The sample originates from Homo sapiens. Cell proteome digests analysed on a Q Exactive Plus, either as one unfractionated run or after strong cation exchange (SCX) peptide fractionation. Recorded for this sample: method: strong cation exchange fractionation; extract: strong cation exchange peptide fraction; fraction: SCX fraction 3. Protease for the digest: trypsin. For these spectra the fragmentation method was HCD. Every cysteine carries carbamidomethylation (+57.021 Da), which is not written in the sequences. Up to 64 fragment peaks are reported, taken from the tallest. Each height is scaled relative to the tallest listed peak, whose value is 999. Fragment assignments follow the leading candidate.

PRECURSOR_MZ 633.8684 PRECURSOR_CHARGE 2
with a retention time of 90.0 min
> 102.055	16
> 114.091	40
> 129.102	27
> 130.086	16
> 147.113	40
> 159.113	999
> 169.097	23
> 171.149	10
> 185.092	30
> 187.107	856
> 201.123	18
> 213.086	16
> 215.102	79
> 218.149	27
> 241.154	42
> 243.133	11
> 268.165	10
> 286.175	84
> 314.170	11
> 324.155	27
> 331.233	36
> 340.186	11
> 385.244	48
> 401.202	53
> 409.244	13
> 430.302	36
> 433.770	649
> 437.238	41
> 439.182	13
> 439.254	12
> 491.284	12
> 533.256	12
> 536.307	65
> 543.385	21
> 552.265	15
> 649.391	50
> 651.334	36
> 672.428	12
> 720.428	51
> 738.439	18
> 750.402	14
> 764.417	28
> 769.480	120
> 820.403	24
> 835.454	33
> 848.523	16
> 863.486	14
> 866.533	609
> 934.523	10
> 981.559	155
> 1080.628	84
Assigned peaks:
y1 +K	147.113
y2 +A	218.149
y3 +L	331.233
y4 +V	430.302
y5 +I	543.385
y6 +E	672.428
y7 +P	769.480
y7²⁺	385.244
y8 +P	866.533
y8²⁺	433.770
y9 +D	981.559
y9²⁺	491.284
y10 +V	1080.628
b2 +SV	187.107
b3 +V	286.175
b4 +D	401.202
y1-H2O	129.102
y1-NH3	130.086
y2-NH3	201.123
y8-H2O	848.523
b2-H2O	169.097
b3-H2O	268.165
a2	159.113
DP-CO internal	185.092
DP internal	213.086
VD internal	215.102
EI internal	243.133
VVD internal	314.170
PPE internal	324.155
PEI internal	340.186
PPEI internal	437.238
DPPE internal	439.182
PEIV internal	439.254
PPEIV internal	536.307
PPEIVL internal	649.391
immonium E	102.055
Assignment: SVVDPPEIVLAK [very high, 99%]
Modified residues: none
Elemental formula: C58H99N13O18
Calculated mass: 1265.7231 Da
Intensity explained: 92%
Bond coverage: 10 of 11
Species: Homo sapiens
Measured neutral mass: 1265.722 Da